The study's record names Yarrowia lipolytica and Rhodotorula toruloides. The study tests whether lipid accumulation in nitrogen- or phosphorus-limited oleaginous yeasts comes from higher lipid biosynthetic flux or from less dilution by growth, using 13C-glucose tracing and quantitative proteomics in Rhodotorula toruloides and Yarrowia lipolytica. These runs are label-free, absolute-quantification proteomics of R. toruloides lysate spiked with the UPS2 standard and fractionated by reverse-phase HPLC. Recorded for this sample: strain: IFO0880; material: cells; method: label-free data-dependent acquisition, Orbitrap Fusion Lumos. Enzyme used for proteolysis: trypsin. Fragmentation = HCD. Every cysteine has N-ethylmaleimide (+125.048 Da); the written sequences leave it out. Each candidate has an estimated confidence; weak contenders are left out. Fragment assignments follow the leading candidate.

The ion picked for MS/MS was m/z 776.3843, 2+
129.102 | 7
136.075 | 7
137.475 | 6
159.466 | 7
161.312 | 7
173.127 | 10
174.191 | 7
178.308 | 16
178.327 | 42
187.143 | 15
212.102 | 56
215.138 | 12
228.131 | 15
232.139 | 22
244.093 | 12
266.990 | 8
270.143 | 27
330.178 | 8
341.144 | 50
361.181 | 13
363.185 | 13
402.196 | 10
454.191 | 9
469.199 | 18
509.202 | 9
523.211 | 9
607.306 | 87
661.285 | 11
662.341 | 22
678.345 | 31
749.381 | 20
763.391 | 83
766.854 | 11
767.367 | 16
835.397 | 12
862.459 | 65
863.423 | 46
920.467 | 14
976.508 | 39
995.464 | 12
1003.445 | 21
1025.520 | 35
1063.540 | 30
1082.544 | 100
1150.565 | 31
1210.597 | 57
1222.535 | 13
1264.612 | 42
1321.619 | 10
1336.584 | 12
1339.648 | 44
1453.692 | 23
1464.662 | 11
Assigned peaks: [(363.185, "y3 +SEK"), (607.306, "y5 +PF"), (678.345, "y6 +A"), (749.381, "y7 +A"), (863.423, "y8 +N"), (976.508, "y9 +L"), (1063.540, "y10 +S"), (1150.565, "y11 +S"), (1264.612, "y12 +N"), (402.196, "b4"), (129.102, "y1-H2O"), (270.143, "b3-H2O")]
Likeliest peptide: SSINSSLNAAPFSEK
How sure: 99%
PTMs: none | Mass error: -2.3 ppm | Matched intensity: 29% | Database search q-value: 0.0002 | Observed mass: 1550.754 Da | Cleavage: one end was not made by the enzyme